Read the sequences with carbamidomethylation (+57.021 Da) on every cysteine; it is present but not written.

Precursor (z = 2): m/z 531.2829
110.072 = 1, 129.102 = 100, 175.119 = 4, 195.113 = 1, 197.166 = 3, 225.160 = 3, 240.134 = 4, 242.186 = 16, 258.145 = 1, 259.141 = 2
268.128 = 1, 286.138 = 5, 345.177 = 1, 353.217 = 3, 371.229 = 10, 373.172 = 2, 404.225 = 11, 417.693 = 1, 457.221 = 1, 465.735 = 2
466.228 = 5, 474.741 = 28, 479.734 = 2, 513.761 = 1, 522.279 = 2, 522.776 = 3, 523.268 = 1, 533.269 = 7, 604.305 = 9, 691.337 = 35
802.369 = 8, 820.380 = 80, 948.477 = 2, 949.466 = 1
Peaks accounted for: 175.12 y(1), 404.23 y(4), 533.27 y(5), 604.31 y(6), 691.34 y(7), 820.38 y(8), 948.48 y(9), 474.74 y(9) 2+, 242.19 b(2), 371.23 b(3), 259.14 y(2)-NH3, 802.37 y(8)-H2O, 465.74 y(9)-H2O 2+, 466.23 y(9)-NH3 2+, 225.16 b(2)-NH3, 353.22 b(3)-H2O, 522.28 parent-H2O 2+, 240.13 internal KE-H2O, 258.15 internal KE, 345.18 internal KES
Leading candidate: LKESAEGATR 99%
Modified residues: none | Calculated mass: 1060.5513 Da | Share of listed intensity explained: 65% | Bonds covered: 7 of 9 | Organism: Burkholderia thailandensis | Order not fixed by the main ion series: G7-T9

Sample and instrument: The study covers Homo sapiens and Burkholderia thailandensis. The sample: extract: total lysate (input); fraction: gel band 10. Protease used: trypsin. Instrument: Q Exactive.